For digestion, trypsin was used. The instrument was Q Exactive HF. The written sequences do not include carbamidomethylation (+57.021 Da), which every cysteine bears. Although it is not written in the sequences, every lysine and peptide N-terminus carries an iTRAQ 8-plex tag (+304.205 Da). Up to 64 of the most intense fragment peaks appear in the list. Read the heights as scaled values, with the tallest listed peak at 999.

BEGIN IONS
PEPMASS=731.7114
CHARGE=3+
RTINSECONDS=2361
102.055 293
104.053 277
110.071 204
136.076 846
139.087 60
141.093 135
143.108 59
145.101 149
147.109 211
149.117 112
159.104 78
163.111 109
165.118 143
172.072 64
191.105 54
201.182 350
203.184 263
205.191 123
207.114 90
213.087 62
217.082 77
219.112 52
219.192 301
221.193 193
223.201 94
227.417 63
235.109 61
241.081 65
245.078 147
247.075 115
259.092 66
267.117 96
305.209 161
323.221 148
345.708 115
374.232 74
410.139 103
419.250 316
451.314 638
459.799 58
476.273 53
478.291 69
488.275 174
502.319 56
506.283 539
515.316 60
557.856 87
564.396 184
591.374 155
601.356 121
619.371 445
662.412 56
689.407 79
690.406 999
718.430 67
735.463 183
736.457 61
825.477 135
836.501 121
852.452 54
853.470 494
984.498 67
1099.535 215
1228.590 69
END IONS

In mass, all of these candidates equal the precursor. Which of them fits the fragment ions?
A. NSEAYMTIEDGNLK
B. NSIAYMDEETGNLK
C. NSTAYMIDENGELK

B

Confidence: 99%
Ion assignments:
b4+	690.41
Y immonium	136.08
y1+	451.31
b2+	506.28
b5+	853.47
b3+	619.37
b1+	419.25
E immonium	102.06
M immonium	104.05
b7+	1099.54
y2+	564.40
y4+	735.46
b2-H2O+	488.28
cleaved tag	305.21
a3+	591.37
a5+	825.48
b3-H2O+	601.36
y5+	836.50
int(MD)	247.08
a2+	478.29
b8+	1228.59
b6+	984.50
y4-NH3+	718.43
int(EE)	259.09
int(EE-H2O)	241.08
int(GN)	172.07
a4+	662.41